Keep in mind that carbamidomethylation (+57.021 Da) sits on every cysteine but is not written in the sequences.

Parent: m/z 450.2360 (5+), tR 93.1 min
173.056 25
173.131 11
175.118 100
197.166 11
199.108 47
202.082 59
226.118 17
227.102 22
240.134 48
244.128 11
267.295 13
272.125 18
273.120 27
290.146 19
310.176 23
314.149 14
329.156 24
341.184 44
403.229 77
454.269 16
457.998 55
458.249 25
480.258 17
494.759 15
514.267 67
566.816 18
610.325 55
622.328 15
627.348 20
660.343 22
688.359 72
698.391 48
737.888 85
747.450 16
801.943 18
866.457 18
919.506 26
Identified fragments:
y1	175.118
y2	290.146
y3	403.229
y8	919.506
y10++	566.816
y12++	688.359
y13++	737.888
y14++	801.943
y15++	866.457
y16+++	610.325
b2	173.056
b3	272.125
y2-NH3	273.120
y11-H2O++	622.328
a3	244.128
internal-PE-CO	199.108
internal-PE	227.102
internal-PEKV	454.269
Sequences that fit: {"DGVFPEKVNEGRPYAGKIDR": 0.99}
Mass error: -0.3 ppm
Intensity explained: 55%
Bond coverage: 12 of 19
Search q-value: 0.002
Stretches of unproven order: D1-G2, N9-E10, G11-R12, P13-K17

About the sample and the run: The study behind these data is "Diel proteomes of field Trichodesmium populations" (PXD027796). Sample conditions: organism: Trichodesmium; material: colonies of mixed morphology; setting: open ocean surface, subtropical Atlantic; extract: SDS protein extract, tryptic digest. Proteins were proteolysed with trypsin. The data come from Q Exactive HF.